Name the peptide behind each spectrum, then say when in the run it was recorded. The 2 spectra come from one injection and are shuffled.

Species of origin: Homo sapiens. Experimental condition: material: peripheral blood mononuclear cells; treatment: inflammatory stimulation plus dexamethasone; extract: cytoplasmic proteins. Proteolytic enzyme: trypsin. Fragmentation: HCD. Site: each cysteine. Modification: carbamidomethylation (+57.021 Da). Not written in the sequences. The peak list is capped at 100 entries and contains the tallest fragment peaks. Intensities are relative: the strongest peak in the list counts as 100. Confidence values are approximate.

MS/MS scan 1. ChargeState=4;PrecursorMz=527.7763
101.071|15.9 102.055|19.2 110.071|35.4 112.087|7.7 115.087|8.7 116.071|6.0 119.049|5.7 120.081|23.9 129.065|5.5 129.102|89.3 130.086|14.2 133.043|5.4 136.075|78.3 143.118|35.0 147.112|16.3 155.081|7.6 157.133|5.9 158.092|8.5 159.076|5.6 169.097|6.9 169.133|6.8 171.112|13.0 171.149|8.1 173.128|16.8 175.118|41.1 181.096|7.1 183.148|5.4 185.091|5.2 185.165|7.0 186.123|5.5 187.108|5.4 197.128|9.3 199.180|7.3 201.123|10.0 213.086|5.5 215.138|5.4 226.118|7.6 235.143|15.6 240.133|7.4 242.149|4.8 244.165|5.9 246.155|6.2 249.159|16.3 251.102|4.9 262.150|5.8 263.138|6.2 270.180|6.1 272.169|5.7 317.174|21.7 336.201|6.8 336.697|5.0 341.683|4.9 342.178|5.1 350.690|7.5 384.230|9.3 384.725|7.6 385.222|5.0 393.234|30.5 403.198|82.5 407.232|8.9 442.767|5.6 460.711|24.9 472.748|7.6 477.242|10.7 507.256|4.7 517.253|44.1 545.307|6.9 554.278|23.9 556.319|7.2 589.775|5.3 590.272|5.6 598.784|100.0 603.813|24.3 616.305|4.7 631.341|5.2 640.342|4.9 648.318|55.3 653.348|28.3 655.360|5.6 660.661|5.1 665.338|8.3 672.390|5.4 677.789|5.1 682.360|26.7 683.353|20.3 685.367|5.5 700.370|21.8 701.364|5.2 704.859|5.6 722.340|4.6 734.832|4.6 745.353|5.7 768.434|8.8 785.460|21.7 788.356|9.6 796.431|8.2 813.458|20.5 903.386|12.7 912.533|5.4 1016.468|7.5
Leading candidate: KVRGDGSIVYLDGDRTNSR
Probability: 99%
Ion assignments: y10++ 598.784 | y7++ 403.198 | imm Y 136.075 | y11++ 648.318 | y9++ 517.253 | y1 175.118 | b7-H2O 682.360 | y8++ 460.711 | b7 700.370 | y5++ 317.174 | a8 785.460 | b8 813.458 | int SI-CO 173.128 | int VY-CO 235.143 | y8-NH3 903.386 | y4 477.242 | int SI 201.123 | y7-NH3 788.356 | b8++ 407.232 | y1-NH3 158.092 | b8-NH3 796.431 | imm R-NH3 112.087 | y9-NH3 1016.468 | b7++ 350.690 | b5 556.319 | int VY 263.138 | y2 262.150 | y10-NH3++ 590.272 | y12++ 704.859 | b9 912.533 | y10-H2O++ 589.775 | b7-NH3++ 342.178 | y18+++ 660.661 | b7-H2O++ 341.683
Retention time: 10.5 min

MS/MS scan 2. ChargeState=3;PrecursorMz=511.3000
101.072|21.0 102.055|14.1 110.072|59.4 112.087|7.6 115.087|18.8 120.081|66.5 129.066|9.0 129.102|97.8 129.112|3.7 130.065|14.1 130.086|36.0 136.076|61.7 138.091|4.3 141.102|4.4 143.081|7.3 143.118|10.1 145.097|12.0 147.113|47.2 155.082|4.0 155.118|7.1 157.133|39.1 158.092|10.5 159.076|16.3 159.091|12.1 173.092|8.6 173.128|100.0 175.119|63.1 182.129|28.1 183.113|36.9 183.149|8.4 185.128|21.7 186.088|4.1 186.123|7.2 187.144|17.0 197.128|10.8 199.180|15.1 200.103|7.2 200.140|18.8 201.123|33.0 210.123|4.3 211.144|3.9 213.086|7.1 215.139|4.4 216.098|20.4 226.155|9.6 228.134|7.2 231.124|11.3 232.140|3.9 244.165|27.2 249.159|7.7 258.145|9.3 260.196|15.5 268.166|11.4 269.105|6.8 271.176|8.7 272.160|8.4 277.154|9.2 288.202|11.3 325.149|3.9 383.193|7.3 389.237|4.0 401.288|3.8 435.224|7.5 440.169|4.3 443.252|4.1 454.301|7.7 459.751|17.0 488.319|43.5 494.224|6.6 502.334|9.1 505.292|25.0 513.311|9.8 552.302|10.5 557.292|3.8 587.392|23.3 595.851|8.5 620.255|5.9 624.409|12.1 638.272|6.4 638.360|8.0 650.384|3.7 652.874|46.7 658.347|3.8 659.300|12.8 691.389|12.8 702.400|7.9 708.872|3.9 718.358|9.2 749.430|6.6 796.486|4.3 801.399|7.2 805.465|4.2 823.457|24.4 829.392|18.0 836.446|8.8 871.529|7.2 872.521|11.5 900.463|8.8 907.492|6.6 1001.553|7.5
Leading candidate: QVNYRGQVVSLIR
Probability: 90%
Ion assignments: y1 175.119 | imm Y 136.076 | y11++ 652.874 | y4 488.319 | prec-H2O+++ 505.292 | y5 587.392 | a1 101.072 | a2 200.140 | b7-NH3 829.392 | y2 288.202 | y1-NH3 158.092 | b6 718.358 | y2-NH3 271.176 | y10++ 595.851 | y12++ 702.400 | imm R-NH3 112.087 | b2 228.134 | y8 871.529 | b2-H2O 210.123 | b3-NH3 325.149 | y3 401.288 | b10-H2O++ 557.292 | imm R 129.112
Retention time: 69.5 min